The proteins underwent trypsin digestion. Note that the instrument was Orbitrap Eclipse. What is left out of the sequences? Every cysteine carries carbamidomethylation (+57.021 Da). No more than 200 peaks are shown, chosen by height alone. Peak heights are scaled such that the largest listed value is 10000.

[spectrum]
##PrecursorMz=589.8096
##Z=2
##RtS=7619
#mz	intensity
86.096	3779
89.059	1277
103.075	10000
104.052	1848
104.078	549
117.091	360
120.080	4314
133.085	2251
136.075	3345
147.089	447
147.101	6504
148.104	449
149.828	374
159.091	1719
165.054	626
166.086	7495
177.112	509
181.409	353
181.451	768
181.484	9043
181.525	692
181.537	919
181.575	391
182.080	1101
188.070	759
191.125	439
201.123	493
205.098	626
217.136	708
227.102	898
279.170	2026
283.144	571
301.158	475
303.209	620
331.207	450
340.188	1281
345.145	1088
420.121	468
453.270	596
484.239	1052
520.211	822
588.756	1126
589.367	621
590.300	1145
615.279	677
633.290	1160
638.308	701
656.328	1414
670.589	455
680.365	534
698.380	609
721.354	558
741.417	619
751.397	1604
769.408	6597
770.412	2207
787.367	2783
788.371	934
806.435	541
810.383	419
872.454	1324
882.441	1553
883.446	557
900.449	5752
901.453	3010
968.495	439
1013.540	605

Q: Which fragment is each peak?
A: y1 (166.086), y2 (279.170), b7 (698.380), b8 (769.408), b9 (900.449), b10 (1013.540), b7-H2O (680.365), b8-H2O (751.397), b9-H2O (882.441), a8 (741.417), a9 (872.454), internal-PGISE (484.239), Imm-L/I (86.096), Imm-M (104.052), Imm-F (120.080), b8 isotope (770.412), b9-H2O isotope (883.446), b9 isotope (901.453)

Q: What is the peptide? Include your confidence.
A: LPGISETAMIF [99%]

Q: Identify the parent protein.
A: Succinate dehydrogenase [ubiquinone] flavoprotein subunit, mitochondrial (SDHA, P31040), residues 380 to 390.